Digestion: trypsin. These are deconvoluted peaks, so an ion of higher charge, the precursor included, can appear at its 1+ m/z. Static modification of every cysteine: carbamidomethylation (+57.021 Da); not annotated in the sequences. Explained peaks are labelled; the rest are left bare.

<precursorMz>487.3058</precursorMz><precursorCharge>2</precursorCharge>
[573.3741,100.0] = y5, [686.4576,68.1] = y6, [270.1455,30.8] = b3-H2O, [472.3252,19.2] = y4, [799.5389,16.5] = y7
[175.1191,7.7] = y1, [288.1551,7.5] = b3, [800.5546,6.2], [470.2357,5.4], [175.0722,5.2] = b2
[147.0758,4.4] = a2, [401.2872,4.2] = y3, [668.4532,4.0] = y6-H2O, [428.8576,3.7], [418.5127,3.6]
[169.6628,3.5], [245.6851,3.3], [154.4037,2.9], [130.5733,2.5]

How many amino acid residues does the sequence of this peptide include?
It contains 9 residues.

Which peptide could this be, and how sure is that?
SSLLTALLR (very high)